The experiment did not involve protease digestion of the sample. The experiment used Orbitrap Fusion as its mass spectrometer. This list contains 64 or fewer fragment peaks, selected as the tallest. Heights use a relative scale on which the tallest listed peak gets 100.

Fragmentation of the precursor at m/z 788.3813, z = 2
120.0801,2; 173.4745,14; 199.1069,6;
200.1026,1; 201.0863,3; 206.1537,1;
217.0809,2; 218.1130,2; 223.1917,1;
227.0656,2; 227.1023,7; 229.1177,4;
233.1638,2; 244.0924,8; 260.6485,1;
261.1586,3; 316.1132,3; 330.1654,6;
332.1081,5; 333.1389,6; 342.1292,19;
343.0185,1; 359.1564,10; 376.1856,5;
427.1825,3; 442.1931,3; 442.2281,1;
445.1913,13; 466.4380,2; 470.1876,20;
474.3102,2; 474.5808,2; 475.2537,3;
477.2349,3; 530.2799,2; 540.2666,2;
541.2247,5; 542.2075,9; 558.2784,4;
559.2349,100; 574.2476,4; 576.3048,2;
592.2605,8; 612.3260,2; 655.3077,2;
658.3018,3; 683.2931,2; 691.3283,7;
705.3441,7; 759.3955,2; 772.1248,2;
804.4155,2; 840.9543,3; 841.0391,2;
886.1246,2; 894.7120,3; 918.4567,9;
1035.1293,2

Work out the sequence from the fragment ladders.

At charge 2+, a precursor m/z of 788.3813 gives a neutral mass of 1574.748 Da.

y series, read from the C-terminus, starting from water plus a proton (19.018):
y2 218.1130: +199.0952 = possibly A + Q (order not shown)
y3 333.1389: +115.0259 = D
y5 559.2349: +226.0960 = possibly E + P (order not shown)
y6 658.3018: +99.0669 = V
Delta mass, final y ion to intact peptide (MH+): 917.45 = a gap (residues unknown)

b series | from N-terminus | start H+ (1.007):
b2 229.1177: +228.1104 = possibly D + L/I, or E + V, or M + P (order not shown)
b3 330.1654: +101.0477 = T
b4 445.1913: +115.0259 = D
b5 558.2784: +113.0871 = L/I
b6 705.3441: +147.0657 = F
b7 804.4155: +99.0714 = V
b 918.4567: +114.0412 = a gap consistent with N, or G + G

From these steps alone: <228.1104>TDLFV<114.0412>V<226.0960>D<199.0952>. Any L could be I.

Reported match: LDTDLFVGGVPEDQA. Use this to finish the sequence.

Gap 228.1104 -> LD (228.111)
Gap 114.0412 -> GG (114.043)
Gap 226.0960 -> PE (226.095)
Gap 199.0952 -> QA (199.096)
Calculated mass 1574.746 Da; observed 1574.748 Da.

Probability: 0.99
Interpreted peaks:
559.2349,y5+
470.1876,internal-PEDQ
342.1292,internal-PED
445.1913,b4+
918.4567,b9+
542.2075,y5-NH3+
244.0924,internal-DQ
227.1023,internal-PE
705.3441,b6+
199.1069,internal-PE-CO
333.1389,y3+
330.1654,b3+
541.2247,y5-H2O+
376.1856,internal-DLF
332.1081,internal-DTD
229.1177,b2+
558.2784,b5+
475.2537,internal-DLFV
477.2349,internal-TDLF
261.1586,internal-LF
201.0863,y2-NH3+
316.1132,y3-NH3+
427.1825,b4-H2O+
658.3018,y6+
804.4155,b7+
233.1638,internal-LF-CO
217.0809,internal-DT
120.0801,imm. F
530.2799,a5+
540.2666,b5-H2O+
218.1130,y2+
200.1026,y2-H2O+